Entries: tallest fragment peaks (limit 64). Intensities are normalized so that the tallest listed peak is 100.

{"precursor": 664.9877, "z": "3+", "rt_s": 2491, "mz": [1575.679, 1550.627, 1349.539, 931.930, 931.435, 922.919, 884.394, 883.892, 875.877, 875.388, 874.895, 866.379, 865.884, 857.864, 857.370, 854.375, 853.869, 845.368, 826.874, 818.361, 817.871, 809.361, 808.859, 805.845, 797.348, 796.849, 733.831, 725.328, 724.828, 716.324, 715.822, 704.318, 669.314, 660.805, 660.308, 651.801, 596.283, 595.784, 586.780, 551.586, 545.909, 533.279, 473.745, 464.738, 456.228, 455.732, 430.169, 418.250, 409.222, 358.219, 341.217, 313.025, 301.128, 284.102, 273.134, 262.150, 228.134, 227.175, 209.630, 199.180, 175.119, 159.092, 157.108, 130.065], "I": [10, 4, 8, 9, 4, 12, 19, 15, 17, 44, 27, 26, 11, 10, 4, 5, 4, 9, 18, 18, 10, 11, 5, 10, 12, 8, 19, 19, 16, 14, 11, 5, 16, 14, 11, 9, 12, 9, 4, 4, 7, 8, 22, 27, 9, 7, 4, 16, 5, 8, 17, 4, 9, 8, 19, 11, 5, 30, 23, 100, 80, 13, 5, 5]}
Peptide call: LLNWEEFDEQRDSRR, very high
Elemental formula: C85H129N27O29 | Precursor mass error: -1.8 ppm | Share of listed intensity explained: 71% | Protein: Uncharacterized protein C8orf74 (C8orf74, Q6P047) | Species: Homo sapiens
Peak assignments:
| m/z | ion |
|---|---|
| 199.18 | a2 |
| 175.12 | y1 |
| 875.39 | y13-17(2+) |
| 227.18 | b2 |
| 464.74 | y7-18(2+) |
| 874.90 | y13-18(2+) |
| 209.63 | y3(2+) |
| 473.75 | y7(2+) |
| 725.33 | y11-17(2+) |
| 733.83 | y11(2+) |
| 273.13 | internal-NW-28 |
| 884.39 | y13(2+) isotope |
| 818.36 | y12-17(2+) |
| 826.87 | y12(2+) |
| 341.22 | b3 |
| 418.25 | y3 |
| 669.31 | y10(2+) |
| 724.83 | y11-18(2+) |
| 883.89 | y13(2+) |
| 660.81 | y10-17(2+) |
| 159.09 | W immonium |
| 596.28 | y9-17(2+) |
| 660.31 | y10-18(2+) |
| 817.87 | y12-18(2+) |
| 301.13 | internal-NW |
| 931.93 | y14-17(2+) |
| 595.78 | y9-18(2+) |
| 533.28 | y4 |
| 157.11 | y1-18 |
| 228.13 | internal-LN |
| 409.22 | y6(2+) |
| 551.59 | y12(3+) |
| 430.17 | internal-NWE |
| 931.44 | y14-18(2+) |

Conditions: Taxonomy: Homo sapiens. For digestion, trypsin was used. These are HCD spectra.